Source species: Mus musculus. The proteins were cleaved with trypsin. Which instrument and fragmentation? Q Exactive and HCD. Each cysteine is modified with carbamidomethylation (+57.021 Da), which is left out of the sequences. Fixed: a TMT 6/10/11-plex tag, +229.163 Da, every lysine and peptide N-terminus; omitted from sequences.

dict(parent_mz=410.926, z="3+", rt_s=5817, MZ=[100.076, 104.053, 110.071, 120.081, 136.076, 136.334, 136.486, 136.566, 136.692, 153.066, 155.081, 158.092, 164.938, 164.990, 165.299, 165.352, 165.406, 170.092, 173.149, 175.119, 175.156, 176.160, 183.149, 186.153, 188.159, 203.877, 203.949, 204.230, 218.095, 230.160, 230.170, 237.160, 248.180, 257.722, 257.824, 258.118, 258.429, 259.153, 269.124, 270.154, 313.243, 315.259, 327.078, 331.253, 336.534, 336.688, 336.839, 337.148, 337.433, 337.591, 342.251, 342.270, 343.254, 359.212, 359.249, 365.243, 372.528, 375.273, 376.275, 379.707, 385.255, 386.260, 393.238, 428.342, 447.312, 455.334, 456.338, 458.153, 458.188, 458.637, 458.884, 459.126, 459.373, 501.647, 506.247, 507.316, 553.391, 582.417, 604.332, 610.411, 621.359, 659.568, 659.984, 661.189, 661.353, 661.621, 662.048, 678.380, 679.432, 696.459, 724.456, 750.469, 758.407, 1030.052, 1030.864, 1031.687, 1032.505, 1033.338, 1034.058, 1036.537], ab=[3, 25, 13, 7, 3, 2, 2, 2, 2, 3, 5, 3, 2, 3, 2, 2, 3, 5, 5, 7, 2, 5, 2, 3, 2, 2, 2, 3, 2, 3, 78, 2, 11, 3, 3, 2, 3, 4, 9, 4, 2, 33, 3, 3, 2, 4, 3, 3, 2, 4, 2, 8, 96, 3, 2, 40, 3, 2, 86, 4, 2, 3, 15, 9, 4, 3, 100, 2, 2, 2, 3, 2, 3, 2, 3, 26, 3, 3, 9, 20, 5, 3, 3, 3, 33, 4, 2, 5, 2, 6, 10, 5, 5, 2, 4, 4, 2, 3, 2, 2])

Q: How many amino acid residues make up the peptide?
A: The peptide is 7 residues long.

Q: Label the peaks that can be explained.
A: y1 at 376.275, y2 at 507.316, y3 at 621.359, y4 at 678.380, b1 at 343.254, b2 at 456.338, b3 at 553.391, b4 at 610.411, b5 at 724.456, y1-NH3 at 359.249, y3-NH3 at 604.332, y4-NH3 at 661.353, y5-NH3 at 758.407, y5-NH3++ at 379.707, a1 at 315.259, a2 at 428.342, a4 at 582.417, a5 at 696.459, PG internal at 155.081, PGN internal at 269.124, imm(M) at 104.053, cleaved tag at 230.170

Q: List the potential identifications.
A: ILPGNMK (prob. 99%)